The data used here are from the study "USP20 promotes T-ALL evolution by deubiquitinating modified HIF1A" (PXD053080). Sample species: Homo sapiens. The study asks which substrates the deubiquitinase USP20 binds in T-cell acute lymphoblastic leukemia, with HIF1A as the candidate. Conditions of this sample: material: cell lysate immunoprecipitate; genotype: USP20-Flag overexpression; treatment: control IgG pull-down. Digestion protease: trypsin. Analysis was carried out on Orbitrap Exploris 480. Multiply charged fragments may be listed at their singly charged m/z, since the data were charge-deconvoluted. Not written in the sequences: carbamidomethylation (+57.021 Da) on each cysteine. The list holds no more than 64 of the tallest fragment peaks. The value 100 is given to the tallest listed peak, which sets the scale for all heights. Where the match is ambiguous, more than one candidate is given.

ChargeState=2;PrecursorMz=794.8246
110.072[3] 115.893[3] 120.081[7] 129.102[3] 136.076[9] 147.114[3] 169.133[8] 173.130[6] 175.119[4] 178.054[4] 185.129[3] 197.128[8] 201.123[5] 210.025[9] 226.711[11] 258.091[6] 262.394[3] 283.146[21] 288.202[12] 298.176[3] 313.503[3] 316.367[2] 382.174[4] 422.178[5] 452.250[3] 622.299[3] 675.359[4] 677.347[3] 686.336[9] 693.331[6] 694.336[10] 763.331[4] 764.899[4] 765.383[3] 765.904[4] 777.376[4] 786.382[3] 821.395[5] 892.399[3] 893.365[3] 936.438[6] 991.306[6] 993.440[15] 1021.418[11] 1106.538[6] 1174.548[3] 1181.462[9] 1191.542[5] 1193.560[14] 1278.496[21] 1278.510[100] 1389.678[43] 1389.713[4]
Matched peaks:
175.119,y1 +R
288.202,y2 +L
763.331,y6
382.174,y6^2+
892.399,y7 +E
1021.418,y8 +E
1181.462,y9 +C
1278.510,y10 +P
283.146,a2
258.091,internal PC
120.081,imm(F)
136.076,imm(Y)
Top hit: FYPCEECAEDLR (very strong)
Calculated monoisotopic mass: 1587.6334 Da; Precursor mass error: +0.8 ppm; Backbone bonds with an ion: 7 of 11; Protein match: FAD-linked sulfhydryl oxidase ALR (GFER, P55789)